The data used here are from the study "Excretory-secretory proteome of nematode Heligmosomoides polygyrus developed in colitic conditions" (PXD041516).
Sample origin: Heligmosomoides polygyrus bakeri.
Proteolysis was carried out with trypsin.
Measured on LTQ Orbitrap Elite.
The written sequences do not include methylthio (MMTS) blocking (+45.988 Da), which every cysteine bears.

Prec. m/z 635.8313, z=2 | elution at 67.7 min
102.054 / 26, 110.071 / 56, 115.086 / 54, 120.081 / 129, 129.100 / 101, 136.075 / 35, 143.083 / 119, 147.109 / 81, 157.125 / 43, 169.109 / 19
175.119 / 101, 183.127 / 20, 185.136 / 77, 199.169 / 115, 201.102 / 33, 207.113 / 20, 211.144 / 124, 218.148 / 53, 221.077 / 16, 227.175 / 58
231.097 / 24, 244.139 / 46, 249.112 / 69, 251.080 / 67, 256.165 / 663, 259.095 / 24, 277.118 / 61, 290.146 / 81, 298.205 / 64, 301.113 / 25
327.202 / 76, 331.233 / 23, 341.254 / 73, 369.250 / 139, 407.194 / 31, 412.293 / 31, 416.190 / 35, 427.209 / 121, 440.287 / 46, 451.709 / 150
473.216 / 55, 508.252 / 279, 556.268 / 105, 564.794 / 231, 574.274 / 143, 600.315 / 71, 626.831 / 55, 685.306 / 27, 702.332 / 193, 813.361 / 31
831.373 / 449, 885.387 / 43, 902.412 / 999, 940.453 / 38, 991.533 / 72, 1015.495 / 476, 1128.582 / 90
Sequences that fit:
1. AALLAEQFHDR [99%]
Mods: none | Elemental formula: C56H87N17O17 | Precursor error: +1.2 ppm | Matched intensity: 78% | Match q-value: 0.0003 | Source protein: Thioredoxin domain-containing protein (HPBE_LOCUS21695, A0A183GGR8) | Location: 51-61 | Order not fixed by the main ion series: none
Marked peaks: [(102.054, "Imm-E"), (110.071, "Imm-H"), (115.086, "a2"), (120.081, "Imm-F"), (143.083, "b2"), (175.119, "y1"), (227.175, "int LL"), (256.165, "b3"), (290.146, "y2"), (341.254, "a4"), (369.250, "b4"), (412.293, "a5"), (416.190, "y6^2+"), (427.209, "y3"), (440.287, "b5"), (451.709, "y7^2+"), (508.252, "y8^2+"), (556.268, "y4-H2O"), (564.794, "y9^2+"), (574.274, "y4"), (600.315, "y10^2+"), (626.831, "p-H2O^2+"), (685.306, "y5-NH3"), (702.332, "y5"), (813.361, "y6-H2O"), (831.373, "y6"), (885.387, "y7-NH3"), (902.412, "y7"), (1015.495, "y8"), (1128.582, "y9")]